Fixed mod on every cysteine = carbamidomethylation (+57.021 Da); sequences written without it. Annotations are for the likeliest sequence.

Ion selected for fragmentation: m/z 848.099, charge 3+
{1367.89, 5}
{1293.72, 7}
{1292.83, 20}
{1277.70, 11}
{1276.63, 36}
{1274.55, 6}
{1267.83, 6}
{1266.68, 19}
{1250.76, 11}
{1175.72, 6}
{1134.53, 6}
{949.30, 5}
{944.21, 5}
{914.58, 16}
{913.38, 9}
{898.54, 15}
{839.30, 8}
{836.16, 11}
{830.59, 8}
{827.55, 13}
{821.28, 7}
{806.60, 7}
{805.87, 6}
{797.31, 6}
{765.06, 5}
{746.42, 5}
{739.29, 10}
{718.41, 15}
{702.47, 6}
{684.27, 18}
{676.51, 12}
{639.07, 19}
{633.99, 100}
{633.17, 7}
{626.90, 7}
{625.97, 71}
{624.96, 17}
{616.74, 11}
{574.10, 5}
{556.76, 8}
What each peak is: 556.76 y10(2+) | 624.96 y12-18(2+) | 633.99 y12(2+) | 639.07 b10(2+) | 684.27 y13(2+) | 718.41 y6 | 739.29 b5 | 797.31 y15(2+) | 805.87 b14-18(2+) | 913.38 b16(2+) | 914.58 y8 | 949.30 b7 | 1266.68 y12 | 1267.83 y12 isotope | 1276.63 b10 | 1277.70 b10 isotope
Best candidate: M(ox)YYHQPLLLTPGPTPVPDAIM(ox)R (0.85)
Theoretical neutral mass: 2541.2760 Da; Backbone bonds with an ion: 7 of 21; Protein match: Aminotransferase, class V (NWMN_1616, A0A0H3K8Z8); Location: 1-22; Protein's organism: Staphylococcus aureus; Neutral mass: 2541.275 Da

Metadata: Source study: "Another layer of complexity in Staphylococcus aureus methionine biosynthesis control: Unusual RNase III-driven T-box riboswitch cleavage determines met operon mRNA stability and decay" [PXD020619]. The sample comes from Staphylococcus aureus subsp. aureus str. Newman. The sample: strain: Newman; material: cells; medium: chemically defined medium without methionine; treatment: methionine addition after methionine deprivation; dose: 10 mM methionine. The sample was digested using trypsin. MS2 resolution: low (0.5 m/z tolerance).